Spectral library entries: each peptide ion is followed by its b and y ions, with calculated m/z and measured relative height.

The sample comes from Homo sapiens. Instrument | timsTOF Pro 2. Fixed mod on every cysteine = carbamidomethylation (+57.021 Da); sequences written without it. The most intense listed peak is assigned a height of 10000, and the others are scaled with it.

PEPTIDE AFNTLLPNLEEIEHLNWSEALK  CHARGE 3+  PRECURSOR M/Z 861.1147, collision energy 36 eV
434.203,8101 "b4"|547.287,2400 "b5"|547.309,7500 "y5"|660.372,5098 "b6"|847.431,4299 "y7"|
855.938,10000 "y14 2+"|912.960,5298 "y15 2+"|961.486,6001 "y16 2+"|1018.018,7700 "b17 2+"|1018.028,9302 "y17 2+"|
1074.570,6802 "y18 2+"|1125.094,1899 "y19 2+"|1182.116,9800 "y20 2+"|1226.616,2300 "y10"

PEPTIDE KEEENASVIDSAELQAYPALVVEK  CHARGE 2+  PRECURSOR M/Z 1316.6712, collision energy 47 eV
474.292,6079 "y4"|701.310,7646 "b6"|788.342,8237 "b7"|887.411,4707 "b8"|989.567,10000 "y9"

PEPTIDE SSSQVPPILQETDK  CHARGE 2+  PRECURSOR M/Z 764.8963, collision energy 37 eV
390.162,5894 "b4"|489.230,8633 "b5"|492.230,5474 "y4"|733.373,2000 "y6"|943.509,10000 "y8"|
1040.562,7998 "y9"|1139.631,6738 "y10"

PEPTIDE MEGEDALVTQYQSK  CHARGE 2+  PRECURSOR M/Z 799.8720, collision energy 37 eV
261.090,2803 "b2"|362.203,9722 "y3"|447.154,10000 "b4"|525.267,5703 "y4"|562.181,8037 "b5"|
633.218,4954 "b6"|653.325,8130 "y5"|746.303,6821 "b7"|754.373,8223 "y6"|845.371,2991 "b8"|
853.441,8315 "y7"|966.525,5513 "y8"|1037.563,5420 "y9"|1152.589,841 "y10"|1338.654,7104 "y12"

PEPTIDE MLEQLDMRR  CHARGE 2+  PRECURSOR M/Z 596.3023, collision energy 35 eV
245.132,3259 "b2"|331.220,10000 "y2"|374.174,3259 "b3"|462.261,8813 "y3"|502.233,7998 "b4"|
577.287,2593 "y4"|690.372,3408 "y5"|730.344,3110 "b6"|818.430,2742 "y6"|947.473,3259 "y7"|
1017.486,4075 "b8"|1060.557,3555 "y8"

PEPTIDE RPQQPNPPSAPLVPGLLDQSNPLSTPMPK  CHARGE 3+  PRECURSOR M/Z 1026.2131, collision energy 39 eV
375.206,3311 "y3"|382.220,5703 "b3"|472.259,4365 "y4"|501.759,2183 "b9 2+"|510.278,5635 "b4"|
537.278,6406 "b10 2+"|573.307,4788 "y5"|585.804,5986 "b11 2+"|642.346,3872 "b12 2+"|660.339,1691 "y6"|
691.881,10000 "b13 2+"|714.364,8101 "y13 2+"|721.374,4297 "b6"|768.918,7534 "b15 2+"|773.423,4858 "y7"|
818.427,5352 "b7"|825.460,4578 "b16 2+"|847.943,8730 "y16 2+"|870.475,3311 "y8"|882.002,5283 "b17 2+"|
897.477,3733 "y17 2+"|939.515,4297 "b18 2+"|984.518,2888 "y9"|1002.512,1760 "b9"|1002.545,3943 "y19 2+"|
1003.545,6548 "b19 2+"|1038.064,6479 "y20 2+"|1047.061,3804 "b20 2+"|1071.550,3169 "y10"|1073.549,2042 "b10"|
1104.082,2605 "b21 2+"|1152.608,6338 "b22 2+"|1170.601,5210 "b11"|1178.633,5986 "y23 2+"|1209.150,1831 "b23 2+"|
1303.190,2817 "b25 2+"|1314.636,2957 "y12"|1382.754,4297 "b13"|1417.237,4226 "b27 2+"|1427.720,634 "y13"|
1694.878,3169 "y16"

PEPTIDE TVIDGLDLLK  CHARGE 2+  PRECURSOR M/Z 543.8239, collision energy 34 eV
260.197,3306 "y2"|373.281,4678 "y3"|486.256,1693 "b5"|488.308,3953 "y4"|599.340,8389 "b6"|
601.392,2178 "y5"|658.413,3064 "y6"|773.440,7017 "y7"|886.524,10000 "y8"|985.593,3953 "y9"